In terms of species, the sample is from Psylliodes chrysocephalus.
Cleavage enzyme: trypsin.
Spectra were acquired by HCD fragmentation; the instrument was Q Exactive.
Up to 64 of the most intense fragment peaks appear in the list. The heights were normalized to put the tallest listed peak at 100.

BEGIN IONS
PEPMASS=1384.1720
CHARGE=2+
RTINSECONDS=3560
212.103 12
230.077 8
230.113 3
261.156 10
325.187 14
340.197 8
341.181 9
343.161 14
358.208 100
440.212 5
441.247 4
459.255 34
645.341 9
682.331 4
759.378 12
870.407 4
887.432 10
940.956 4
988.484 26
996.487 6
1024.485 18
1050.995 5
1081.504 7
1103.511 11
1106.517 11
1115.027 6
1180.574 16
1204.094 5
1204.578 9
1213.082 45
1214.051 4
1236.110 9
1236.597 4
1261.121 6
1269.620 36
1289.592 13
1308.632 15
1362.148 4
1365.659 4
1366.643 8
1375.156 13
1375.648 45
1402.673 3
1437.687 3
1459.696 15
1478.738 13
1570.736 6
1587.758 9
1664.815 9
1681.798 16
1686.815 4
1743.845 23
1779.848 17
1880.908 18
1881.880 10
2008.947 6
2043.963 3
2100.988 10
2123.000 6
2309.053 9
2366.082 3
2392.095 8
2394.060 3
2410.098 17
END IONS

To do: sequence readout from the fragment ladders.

In neutral form, the 2+ precursor at m/z 1384.1720 has a mass of 2766.329 Da.

y ions in order from the C-terminus, measured from water plus a proton (19.018):
y2 261.156: +242.138 = a gap consistent with E + L/I, or K + N
y3 358.208: +97.052 = P
y4 459.255: +101.047 = T
y5 645.341: +186.086 = W
y6 759.378: +114.037 = N
y8 988.484: +229.106 = a gap consistent with Q + T
y9 1103.511: +115.027 = D
y10 1289.592: +186.081 = W
y11 1402.673: +113.081 = L/I
y12 1459.696: +57.023 = G
y13 1587.758: +128.062 = Q
y14 1686.815: +99.057 = V
y15 1743.845: +57.030 = G
y17 2043.963: +300.118 = a gap consistent with H + Y, or N + W
y18 2100.988: +57.025 = G
Remaining mass between the last y ion and MH+: 666.35 = unidentified residues

b series, N-terminal residue first, counted from a proton (1.007):
b2 230.077: +229.070 = a gap consistent with D + N
b3 343.161: +113.084 = L/I
b4 440.212: +97.051 = P
b 887.432: +447.220 = unidentified residues
b 1024.485: +137.053 = H
b 1081.504: +57.019 = G
b 1180.574: +99.070 = V
b 1308.632: +128.058 = Q
b 1365.659: +57.027 = G
b 1478.738: +113.079 = L/I
b 1664.815: +186.077 = W
b 1779.848: +115.033 = D
b 1880.908: +101.060 = T
b 2008.947: +128.039 = Q
b 2123.000: +114.053 = N

Across the two ladders, b 440.212 to the complement of y 2100.988: 227.14 = a gap consistent with A + R, or K + V, or L/I + N, or Q + V
Across the two ladders, b 887.432 to the complement of y 2043.963: 163.05 = Y

Reading, N- to C-terminus: (229.070 Da)LP(227.14 Da)GYHGVQGLWDTQNWTP(242.138 Da) (unresolved stretches are given as masses). Any L could be I.

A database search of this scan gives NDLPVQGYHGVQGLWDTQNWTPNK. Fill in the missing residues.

ND weighs 229.070, for the gap of 229.070.
VQ weighs 227.127, for the gap of 227.14.
NK weighs 242.138, for the gap of 242.138.
Calculated mass 2766.315 Da; observed 2766.329 Da.

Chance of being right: 99%
Annotation: 212.103 -> int. PN; 230.077 -> b_2; 230.113 -> int. TQ; 261.156 -> y_2; 325.187 -> int. PVQ; 340.197 -> y_3-H2O; 341.181 -> y_3-NH3; 343.161 -> b_3; 358.208 -> y_3; 440.212 -> b_4; 441.247 -> y_4-H2O; 459.255 -> y_4; 645.341 -> y_5; 682.331 -> int. PVQGYH; 759.378 -> y_6; 870.407 -> b_8-NH3; 887.432 -> b_8; 940.956 -> b_17^2+; 988.484 -> y_8; 996.487 -> a_9; 1024.485 -> b_9; 1050.995 -> y_18^2+; 1081.504 -> b_10; 1103.511 -> y_9; 1106.517 -> y_19-NH3^2+; 1115.027 -> y_19^2+; 1180.574 -> b_11; 1204.094 -> y_21-H2O^2+; 1204.578 -> y_21-NH3^2+; 1213.082 -> y_21^2+; 1261.121 -> y_22-NH3^2+; 1269.620 -> y_22^2+; 1289.592 -> y_10; 1308.632 -> b_12; 1365.659 -> b_13; 1375.156 -> precursor-H2O^2+; 1375.648 -> precursor-NH3^2+; 1402.673 -> y_11; 1459.696 -> y_12; 1478.738 -> b_14; 1570.736 -> y_13-NH3; 1587.758 -> y_13; 1664.815 -> b_15; 1686.815 -> y_14; 1743.845 -> y_15; 1779.848 -> b_16; 1880.908 -> b_17; 2008.947 -> b_18; 2043.963 -> y_17; 2100.988 -> y_18; 2123.000 -> b_19; 2309.053 -> b_20; 2392.095 -> b_21-H2O